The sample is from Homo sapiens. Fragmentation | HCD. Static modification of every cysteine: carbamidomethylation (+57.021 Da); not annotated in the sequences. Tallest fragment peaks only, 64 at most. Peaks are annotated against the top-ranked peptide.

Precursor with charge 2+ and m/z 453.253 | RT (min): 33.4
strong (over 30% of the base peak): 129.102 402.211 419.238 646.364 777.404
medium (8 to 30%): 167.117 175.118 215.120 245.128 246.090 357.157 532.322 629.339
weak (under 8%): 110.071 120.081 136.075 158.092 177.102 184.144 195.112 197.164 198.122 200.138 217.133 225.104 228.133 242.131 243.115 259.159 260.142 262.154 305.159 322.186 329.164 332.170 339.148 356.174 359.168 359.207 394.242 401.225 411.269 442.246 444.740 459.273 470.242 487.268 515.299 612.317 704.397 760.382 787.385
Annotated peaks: y1 +R = 175.118 | y2 +F = 322.186 | y3 +P = 419.238 | y4 +I = 532.322 | y5 +N = 646.364 | y6 +M = 777.404 | b2 +KM = 260.142 | b4 +NI = 487.268 | y1-17 = 158.092 | y2-17 = 305.159 | y3-18 = 401.225 | y3-17 = 402.211 | y4-17 = 515.299 | y5-17 = 629.339 | y6-17 = 760.382 | b2-18 = 242.131 | b2-17 = 243.115 | b3-18 = 356.174 | b3-17 = 357.157 | b4-17 = 470.242 | a4 = 459.273 | p-17^2+ = 444.740 | NI-28 internal = 200.138 | PF-28 internal = 217.133 | NI internal = 228.133 | PF internal = 245.128 | MN internal = 246.090 | Imm-F = 120.081
Peptide: KMNIPFR
Match confidence: confident
Elemental formula: C41H68N12O9S
Calculated monoisotopic mass: 904.4953 Da
Explained intensity: 72%
Species: Homo sapiens
Neutral mass: 904.491 Da